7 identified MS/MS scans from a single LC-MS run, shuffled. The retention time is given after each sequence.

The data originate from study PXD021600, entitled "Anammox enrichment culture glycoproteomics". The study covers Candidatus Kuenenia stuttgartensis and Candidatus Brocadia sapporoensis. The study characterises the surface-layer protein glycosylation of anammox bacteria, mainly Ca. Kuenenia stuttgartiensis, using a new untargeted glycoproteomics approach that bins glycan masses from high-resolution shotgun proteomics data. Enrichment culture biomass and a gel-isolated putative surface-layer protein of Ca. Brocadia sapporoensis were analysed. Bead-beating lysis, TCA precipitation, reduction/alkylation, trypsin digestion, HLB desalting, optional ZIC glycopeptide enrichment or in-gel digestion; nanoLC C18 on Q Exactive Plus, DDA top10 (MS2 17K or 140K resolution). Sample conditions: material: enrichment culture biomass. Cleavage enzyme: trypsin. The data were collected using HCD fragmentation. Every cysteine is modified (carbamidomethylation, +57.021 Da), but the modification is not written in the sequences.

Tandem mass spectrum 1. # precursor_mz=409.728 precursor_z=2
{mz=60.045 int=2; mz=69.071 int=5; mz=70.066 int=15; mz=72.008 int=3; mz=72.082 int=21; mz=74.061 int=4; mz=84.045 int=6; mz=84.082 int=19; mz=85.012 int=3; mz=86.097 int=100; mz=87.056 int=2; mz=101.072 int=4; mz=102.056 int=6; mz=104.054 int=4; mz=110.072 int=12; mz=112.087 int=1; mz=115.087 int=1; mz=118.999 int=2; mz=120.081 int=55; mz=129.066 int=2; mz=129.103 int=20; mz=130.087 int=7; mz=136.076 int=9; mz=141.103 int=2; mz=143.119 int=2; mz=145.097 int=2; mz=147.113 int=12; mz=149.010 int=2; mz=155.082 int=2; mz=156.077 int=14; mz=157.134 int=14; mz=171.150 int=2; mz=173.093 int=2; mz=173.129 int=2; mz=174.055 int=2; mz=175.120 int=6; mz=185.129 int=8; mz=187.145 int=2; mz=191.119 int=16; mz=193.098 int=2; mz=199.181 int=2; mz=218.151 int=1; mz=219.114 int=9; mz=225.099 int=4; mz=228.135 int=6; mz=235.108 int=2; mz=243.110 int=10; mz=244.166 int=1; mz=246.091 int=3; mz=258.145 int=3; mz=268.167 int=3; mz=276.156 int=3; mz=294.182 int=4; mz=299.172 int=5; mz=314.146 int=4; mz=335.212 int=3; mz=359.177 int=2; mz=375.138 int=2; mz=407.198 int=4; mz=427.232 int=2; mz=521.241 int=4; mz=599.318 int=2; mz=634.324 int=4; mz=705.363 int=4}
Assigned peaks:
| m/z | ion |
|---|---|
| 147.113 | y1 +K |
| 276.156 | y2 +E |
| 407.198 | y3 +M |
| 521.241 | y4 +N |
| 634.324 | y5 +I |
| 705.363 | y6 +A |
| 185.129 | b2 +IA |
| 129.103 | y1-H2O |
| 130.087 | y1-NH3 |
| 258.145 | y2-H2O |
| 157.134 | a2 |
| 299.172 | internal-AIN |
| 359.177 | internal-INM |
| 375.138 | internal-NME |
| 84.045 | imm E-H2O |
| 84.082 | imm K-NH3 |
| 86.097 | imm L/I |
| 87.056 | imm N |
| 102.056 | imm E |
| 104.054 | imm M |
Peptide call: IAINMEK (confidence 0.99)
Eluted at 28.1 min

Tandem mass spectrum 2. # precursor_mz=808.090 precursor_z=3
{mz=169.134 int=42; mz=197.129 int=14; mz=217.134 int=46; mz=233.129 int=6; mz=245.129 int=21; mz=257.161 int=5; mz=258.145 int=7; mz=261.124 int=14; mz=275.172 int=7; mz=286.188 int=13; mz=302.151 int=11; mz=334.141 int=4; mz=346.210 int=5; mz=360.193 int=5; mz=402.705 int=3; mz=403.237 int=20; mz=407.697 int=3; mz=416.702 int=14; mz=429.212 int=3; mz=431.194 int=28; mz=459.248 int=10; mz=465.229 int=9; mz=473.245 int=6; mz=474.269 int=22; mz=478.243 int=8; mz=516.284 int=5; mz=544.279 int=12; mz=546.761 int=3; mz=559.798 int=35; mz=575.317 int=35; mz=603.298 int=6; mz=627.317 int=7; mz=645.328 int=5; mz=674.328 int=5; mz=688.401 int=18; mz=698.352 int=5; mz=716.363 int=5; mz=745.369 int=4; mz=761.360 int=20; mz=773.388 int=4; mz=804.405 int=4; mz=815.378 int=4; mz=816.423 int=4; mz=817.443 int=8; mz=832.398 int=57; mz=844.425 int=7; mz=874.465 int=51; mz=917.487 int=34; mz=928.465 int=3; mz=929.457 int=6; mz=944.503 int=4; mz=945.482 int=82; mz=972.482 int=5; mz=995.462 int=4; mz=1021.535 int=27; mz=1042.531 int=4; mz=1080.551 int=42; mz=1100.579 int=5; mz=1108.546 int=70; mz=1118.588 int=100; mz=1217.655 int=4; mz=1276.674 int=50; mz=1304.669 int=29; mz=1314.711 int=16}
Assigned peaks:
| m/z | ion |
|---|---|
| 275.172 | y2 +QK |
| 346.210 | y3 +A |
| 474.269 | y5 +AG |
| 575.317 | y6 +T |
| 688.401 | y7 +I |
| 817.443 | y8 +E |
| 874.465 | y9 +G |
| 1021.535 | y10 +F |
| 1118.588 | y11 +P |
| 559.798 | y11(2+) |
| 1217.655 | y12 +V |
| 1314.711 | y13 +P |
| 944.503 | y18(2+) |
| 478.243 | b4 |
| 761.360 | b7 +GPE |
| 832.398 | b8 +A |
| 416.702 | b8(2+) |
| 945.482 | b9 +I |
| 473.245 | b9(2+) |
| 1108.546 | b10 +Y |
| 603.298 | b11(2+) +P |
| 1304.669 | b12 +V |
| 257.161 | y2-H2O |
| 258.145 | y2-NH3 |
| 1100.579 | y11-H2O |
| 815.378 | b8-NH3 |
| 407.697 | b8-H2O(2+) |
| 804.405 | a8 |
| 917.487 | a9 |
| 1080.551 | a10 |
| 1276.674 | a12 |
| 169.134 | internal-PV-CO |
| 197.129 | internal-PV |
| 217.134 | internal-PF-CO |
| 233.129 | internal-YP-CO |
| 245.129 | internal-PF |
| 261.124 | internal-YP |
| 302.151 | internal-PFG |
| 334.141 | internal-FGE |
| 360.193 | internal-YPV |
| 431.194 | internal-PFGE |
| 544.279 | internal-PFGEI |
| 627.317 | internal-PVPFGE |
| 645.328 | internal-PFGEIT |
Peptide call: SAYRGPEAIYPVPFGEITAGAQK (confidence 0.99)
Eluted at 82.9 min

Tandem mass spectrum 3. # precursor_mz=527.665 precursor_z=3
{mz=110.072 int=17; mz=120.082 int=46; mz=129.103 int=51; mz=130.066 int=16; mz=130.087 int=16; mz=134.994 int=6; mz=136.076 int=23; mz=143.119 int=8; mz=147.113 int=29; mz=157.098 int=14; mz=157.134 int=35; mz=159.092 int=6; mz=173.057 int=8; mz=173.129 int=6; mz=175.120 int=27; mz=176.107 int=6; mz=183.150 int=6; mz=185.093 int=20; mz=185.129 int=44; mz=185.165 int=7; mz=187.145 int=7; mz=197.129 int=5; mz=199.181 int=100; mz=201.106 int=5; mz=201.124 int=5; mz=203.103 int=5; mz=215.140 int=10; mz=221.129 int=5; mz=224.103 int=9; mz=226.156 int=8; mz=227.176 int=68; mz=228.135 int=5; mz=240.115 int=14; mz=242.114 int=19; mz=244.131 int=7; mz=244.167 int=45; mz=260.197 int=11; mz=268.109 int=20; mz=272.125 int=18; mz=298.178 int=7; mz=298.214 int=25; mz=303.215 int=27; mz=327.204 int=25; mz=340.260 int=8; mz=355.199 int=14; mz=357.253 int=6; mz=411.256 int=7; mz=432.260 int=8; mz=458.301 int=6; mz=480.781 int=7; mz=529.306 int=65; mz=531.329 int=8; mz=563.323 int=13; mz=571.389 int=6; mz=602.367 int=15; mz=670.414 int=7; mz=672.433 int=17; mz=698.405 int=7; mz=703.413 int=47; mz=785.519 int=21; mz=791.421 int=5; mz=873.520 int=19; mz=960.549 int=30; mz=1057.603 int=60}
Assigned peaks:
| m/z | ion |
|---|---|
| 175.120 | y1 +R |
| 303.215 | y2 +K |
| 432.260 | y3 +E |
| 531.329 | y4 +V |
| 602.367 | y5 +A |
| 703.413 | y6 +T |
| 873.520 | y8 +GI |
| 960.549 | y9 +S |
| 480.781 | y9(2+) |
| 1057.603 | y10 +P |
| 529.306 | y10(2+) |
| 227.176 | b2 +IL |
| 340.260 | b3 +I |
| 199.181 | a2 |
| 157.098 | internal-PS-CO |
| 157.134 | internal-IA-CO |
| 185.093 | internal-PS |
| 185.129 | internal-IA |
| 187.145 | internal-IT-CO |
| 197.129 | internal-IT-H2O |
| 215.140 | internal-IT |
| 224.103 | internal-PSG-H2O |
| 242.114 | internal-PSG |
| 298.178 | internal-IPS |
| 298.214 | internal-LIA |
| 355.199 | internal-IPSG |
Peptide call: ILIAIPSGITAVEKR (confidence 0.99)
Eluted at 75.2 min

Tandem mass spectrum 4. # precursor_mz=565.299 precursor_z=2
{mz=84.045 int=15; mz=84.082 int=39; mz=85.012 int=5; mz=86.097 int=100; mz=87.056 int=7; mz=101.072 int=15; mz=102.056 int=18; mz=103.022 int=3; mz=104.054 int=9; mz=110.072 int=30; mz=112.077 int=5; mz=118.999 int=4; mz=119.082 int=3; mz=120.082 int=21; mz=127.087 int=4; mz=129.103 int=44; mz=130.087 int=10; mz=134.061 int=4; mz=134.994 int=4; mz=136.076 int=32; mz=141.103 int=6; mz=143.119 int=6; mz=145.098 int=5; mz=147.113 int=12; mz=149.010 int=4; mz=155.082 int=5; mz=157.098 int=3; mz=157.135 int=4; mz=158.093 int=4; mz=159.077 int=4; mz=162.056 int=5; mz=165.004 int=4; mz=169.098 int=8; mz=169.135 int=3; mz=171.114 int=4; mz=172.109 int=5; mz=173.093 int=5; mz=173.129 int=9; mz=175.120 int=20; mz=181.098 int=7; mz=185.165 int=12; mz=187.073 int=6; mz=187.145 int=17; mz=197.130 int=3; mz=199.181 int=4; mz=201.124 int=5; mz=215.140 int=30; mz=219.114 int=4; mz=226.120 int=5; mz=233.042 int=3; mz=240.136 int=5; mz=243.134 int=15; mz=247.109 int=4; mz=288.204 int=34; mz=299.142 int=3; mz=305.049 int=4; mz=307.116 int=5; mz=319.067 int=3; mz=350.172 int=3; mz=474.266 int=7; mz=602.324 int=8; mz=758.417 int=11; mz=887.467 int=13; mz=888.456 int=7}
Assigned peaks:
| m/z | ion |
|---|---|
| 175.120 | y1 +R |
| 288.204 | y2 +L |
| 474.266 | y4 +AD |
| 602.324 | y5 +Q |
| 758.417 | y7 +GV |
| 887.467 | y8 +E |
| 243.134 | b2 +LE |
| 158.093 | y1-NH3 |
| 215.140 | a2 |
| 84.045 | imm E-H2O |
| 86.097 | imm L/I |
| 101.072 | imm Q |
| 102.056 | imm E |
Peptide call: LEEGVQADLR (confidence 0.99)
Eluted at 37.5 min

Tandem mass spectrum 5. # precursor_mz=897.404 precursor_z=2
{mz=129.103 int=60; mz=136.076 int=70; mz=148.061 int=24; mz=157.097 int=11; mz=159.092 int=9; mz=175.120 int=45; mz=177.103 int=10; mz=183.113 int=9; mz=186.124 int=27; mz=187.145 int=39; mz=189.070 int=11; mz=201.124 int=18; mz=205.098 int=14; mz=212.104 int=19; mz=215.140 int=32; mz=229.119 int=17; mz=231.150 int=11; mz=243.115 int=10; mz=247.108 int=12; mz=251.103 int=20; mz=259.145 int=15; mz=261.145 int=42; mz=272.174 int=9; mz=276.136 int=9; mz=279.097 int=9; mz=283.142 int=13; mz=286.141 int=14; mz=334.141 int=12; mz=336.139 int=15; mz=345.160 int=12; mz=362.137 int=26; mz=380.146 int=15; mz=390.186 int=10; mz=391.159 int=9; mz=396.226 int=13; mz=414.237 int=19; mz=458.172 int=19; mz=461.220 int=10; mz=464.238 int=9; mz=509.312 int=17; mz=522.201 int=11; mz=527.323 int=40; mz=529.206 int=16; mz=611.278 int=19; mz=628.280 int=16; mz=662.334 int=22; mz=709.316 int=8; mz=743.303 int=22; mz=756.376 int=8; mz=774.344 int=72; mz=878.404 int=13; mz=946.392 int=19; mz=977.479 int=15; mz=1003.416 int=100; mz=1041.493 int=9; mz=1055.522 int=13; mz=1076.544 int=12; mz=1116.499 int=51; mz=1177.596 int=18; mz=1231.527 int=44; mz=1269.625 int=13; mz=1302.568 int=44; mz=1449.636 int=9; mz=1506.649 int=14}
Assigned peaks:
| m/z | ion |
|---|---|
| 175.120 | y1 +R |
| 611.278 | y5 |
| 774.344 | y6 +Y |
| 946.392 | y8 +GD |
| 1003.416 | y9 +G |
| 1116.499 | y10 +I |
| 1231.527 | y11 +D |
| 1302.568 | y12 +A |
| 1449.636 | y13 +F |
| 1506.649 | y14 +G |
| 157.097 | b2 +GV |
| 345.160 | b4 +MG |
| 129.103 | a2 |
| 177.103 | internal-GF-CO |
| 189.070 | internal-MG |
| 201.124 | internal-DI-CO |
| 205.098 | internal-GF |
| 229.119 | internal-DI |
| 251.103 | internal-SY |
| 276.136 | internal-GFA |
| 279.097 | internal-DY |
| 286.141 | internal-DIG |
| 334.141 | internal-FAD |
| 336.139 | internal-MGF |
| 362.137 | internal-SYE-H2O |
| 380.146 | internal-SYE |
| 391.159 | internal-GFAD |
| 136.076 | imm Y |
Peptide call: GVMGFADIGGDYGSYER (confidence 0.90)
Eluted at 86.9 min

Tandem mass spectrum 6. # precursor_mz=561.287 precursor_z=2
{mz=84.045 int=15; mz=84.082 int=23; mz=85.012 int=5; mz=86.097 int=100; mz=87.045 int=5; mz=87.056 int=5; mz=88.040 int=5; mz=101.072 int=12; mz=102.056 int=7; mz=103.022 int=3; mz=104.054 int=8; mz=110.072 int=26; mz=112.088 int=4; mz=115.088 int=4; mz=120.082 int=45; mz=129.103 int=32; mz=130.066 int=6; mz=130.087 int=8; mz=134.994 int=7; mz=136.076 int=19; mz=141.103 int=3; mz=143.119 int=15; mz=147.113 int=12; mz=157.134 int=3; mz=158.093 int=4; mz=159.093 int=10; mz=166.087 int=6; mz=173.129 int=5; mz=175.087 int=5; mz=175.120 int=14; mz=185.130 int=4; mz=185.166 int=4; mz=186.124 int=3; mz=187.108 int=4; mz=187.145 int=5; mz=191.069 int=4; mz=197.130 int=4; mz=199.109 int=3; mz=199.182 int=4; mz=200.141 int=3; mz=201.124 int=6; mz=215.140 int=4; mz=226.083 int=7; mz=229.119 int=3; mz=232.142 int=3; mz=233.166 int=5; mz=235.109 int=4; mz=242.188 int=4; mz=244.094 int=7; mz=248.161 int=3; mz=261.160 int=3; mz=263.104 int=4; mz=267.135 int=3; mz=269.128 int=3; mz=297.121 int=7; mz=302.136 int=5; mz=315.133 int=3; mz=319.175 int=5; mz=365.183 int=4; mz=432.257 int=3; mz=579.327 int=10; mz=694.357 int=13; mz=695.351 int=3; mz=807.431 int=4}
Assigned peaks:
| m/z | ion |
|---|---|
| 175.120 | y1 +R |
| 232.142 | y2 +G |
| 319.175 | y3 +S |
| 432.257 | y4 +L |
| 579.327 | y5 +F |
| 694.357 | y6 +D |
| 807.431 | y7 +I |
| 244.094 | b2 +EN |
| 315.133 | b3 +A |
| 158.093 | y1-NH3 |
| 226.083 | b2-H2O |
| 297.121 | b3-H2O |
| 102.056 | a1 |
| 157.134 | internal-AI-CO |
| 173.129 | internal-LS-CO |
| 185.130 | internal-AI |
| 201.124 | internal-LS |
| 229.119 | internal-ID |
| 233.166 | internal-FL-CO |
| 235.109 | internal-DF-CO |
| 261.160 | internal-FL |
| 263.104 | internal-DF |
| 84.045 | imm E-H2O |
| 86.097 | imm L/I |
| 87.056 | imm N |
| 88.040 | imm D |
| 112.088 | imm R-NH3 |
| 120.082 | imm F |
Peptide call: ENAIDFLSGR (confidence 0.99)
Eluted at 75.9 min

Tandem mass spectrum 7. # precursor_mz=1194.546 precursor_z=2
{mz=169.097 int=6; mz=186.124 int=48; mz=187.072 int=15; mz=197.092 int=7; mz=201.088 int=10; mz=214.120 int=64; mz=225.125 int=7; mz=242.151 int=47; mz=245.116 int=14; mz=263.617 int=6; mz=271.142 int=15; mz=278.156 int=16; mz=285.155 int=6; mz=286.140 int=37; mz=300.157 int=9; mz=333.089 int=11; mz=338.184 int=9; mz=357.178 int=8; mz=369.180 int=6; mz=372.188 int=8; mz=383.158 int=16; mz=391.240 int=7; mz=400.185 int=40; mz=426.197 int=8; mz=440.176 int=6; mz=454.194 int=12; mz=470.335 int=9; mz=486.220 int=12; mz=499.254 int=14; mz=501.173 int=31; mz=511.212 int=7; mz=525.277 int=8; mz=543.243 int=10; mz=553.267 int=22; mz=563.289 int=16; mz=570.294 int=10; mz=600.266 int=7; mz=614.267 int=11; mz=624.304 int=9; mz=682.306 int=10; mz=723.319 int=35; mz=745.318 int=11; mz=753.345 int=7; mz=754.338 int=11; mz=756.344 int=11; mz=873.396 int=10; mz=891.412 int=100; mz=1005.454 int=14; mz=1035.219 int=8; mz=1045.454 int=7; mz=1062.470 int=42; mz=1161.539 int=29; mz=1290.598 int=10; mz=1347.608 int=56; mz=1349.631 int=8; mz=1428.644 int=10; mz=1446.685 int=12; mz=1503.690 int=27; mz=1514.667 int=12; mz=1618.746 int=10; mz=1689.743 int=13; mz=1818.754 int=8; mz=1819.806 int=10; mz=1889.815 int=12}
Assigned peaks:
| m/z | ion |
|---|---|
| 278.156 | y2 +MK |
| 391.240 | y3 +I |
| 563.289 | y5 +GD |
| 723.319 | y6 +C |
| 891.412 | y8 +PA |
| 1005.454 | y9 +N |
| 1062.470 | y10 +G |
| 1161.539 | y11 +V |
| 1290.598 | y12 +E |
| 1347.608 | y13 +G |
| 1446.685 | y14 +V |
| 1503.690 | y15 +G |
| 1618.746 | y16 +D |
| 1689.743 | y17 +A |
| 1889.815 | y19 +AE |
| 214.120 | b2 +NV |
| 271.142 | b3 +G |
| 400.185 | b4 +E |
| 499.254 | b5 +V |
| 570.294 | b6 +A |
| 873.396 | y8-H2O |
| 1045.454 | y10-NH3 |
| 1428.644 | y14-H2O |
| 197.092 | b2-NH3 |
| 383.158 | b4-NH3 |
| 553.267 | b6-NH3 |
| 682.306 | b7-NH3 |
| 753.345 | b8-NH3 |
| 186.124 | a2 |
| 372.188 | a4 |
| 169.097 | internal-PA |
| 187.072 | internal-GE |
| 201.088 | internal-AE |
| 286.140 | internal-VGE |
| 300.157 | internal-EVA |
| 333.089 | internal-CGD |
| 357.178 | internal-GEVA |
| 614.267 | internal-PACGDI |
Peptide call: NVGEVAEADGVGEVGNPACGDIMK (confidence 0.99)
Eluted at 74.7 min